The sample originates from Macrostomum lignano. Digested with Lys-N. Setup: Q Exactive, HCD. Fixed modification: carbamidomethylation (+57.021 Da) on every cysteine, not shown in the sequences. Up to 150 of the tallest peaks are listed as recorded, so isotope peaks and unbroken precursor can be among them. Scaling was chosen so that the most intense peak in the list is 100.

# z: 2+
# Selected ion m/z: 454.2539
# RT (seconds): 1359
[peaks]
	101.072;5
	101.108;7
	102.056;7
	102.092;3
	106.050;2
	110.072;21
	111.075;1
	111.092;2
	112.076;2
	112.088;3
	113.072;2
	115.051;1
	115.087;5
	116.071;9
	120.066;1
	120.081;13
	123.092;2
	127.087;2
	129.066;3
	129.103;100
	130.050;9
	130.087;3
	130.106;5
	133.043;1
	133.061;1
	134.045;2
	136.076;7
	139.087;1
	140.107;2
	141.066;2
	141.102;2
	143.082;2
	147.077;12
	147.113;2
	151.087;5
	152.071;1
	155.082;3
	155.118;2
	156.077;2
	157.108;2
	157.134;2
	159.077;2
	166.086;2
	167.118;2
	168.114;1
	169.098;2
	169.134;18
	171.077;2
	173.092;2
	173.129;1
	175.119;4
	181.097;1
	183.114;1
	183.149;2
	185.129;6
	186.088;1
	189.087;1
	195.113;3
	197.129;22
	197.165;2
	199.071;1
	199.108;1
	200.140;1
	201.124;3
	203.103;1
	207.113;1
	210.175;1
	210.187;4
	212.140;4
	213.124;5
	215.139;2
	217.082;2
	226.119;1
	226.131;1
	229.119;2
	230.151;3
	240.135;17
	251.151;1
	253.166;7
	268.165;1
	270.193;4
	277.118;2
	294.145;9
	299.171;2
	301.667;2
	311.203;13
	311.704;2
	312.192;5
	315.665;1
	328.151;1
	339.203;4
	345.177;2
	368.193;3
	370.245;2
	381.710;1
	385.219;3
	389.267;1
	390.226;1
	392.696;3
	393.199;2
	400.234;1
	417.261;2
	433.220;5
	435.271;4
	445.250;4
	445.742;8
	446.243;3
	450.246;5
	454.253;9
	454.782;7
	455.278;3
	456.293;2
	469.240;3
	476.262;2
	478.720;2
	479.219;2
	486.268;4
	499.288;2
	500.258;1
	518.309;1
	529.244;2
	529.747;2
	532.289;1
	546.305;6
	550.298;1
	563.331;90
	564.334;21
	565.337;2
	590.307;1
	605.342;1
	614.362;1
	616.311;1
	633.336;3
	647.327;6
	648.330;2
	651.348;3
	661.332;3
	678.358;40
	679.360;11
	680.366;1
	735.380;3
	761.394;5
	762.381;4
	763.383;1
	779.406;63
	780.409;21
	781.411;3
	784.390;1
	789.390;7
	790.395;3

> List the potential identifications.
KTDLRFQ
Reliability: 99%

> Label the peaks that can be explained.
147.077: y1
294.145: y2
450.246: y3
563.331: y4
678.358: y5
779.406: y6
230.151: b2
345.177: b3
614.362: b5
129.066: y1-H2O
130.050: y1-NH3
277.118: y2-NH3
433.220: y3-NH3
546.305: y4-NH3
661.332: y5-NH3
761.394: y6-H2O
762.381: y6-NH3
212.140: b2-H2O
213.124: b2-NH3
328.151: b3-NH3
299.171: b5-NH3²⁺
101.108: a1
445.250: precursor-H2O²⁺
445.742: precursor-NH3²⁺
454.253: precursor²⁺
189.087: int TD-CO
199.071: int TD-H2O
201.124: int DL-CO
217.082: int TD
229.119: int DL
270.193: int LR
385.219: int DLR
417.261: int LRF
486.268: int TDLR
532.289: int DLRF
101.072: Imm-Q
112.088: Imm-R-NH3
120.081: Imm-F
446.243: precursor-NH3²⁺ 13C
564.334: y4 13C
565.337: y4 13C2
679.360: y5 13C
680.366: y5 13C2
763.383: y6-NH3 13C
780.409: y6 13C
781.411: y6 13C2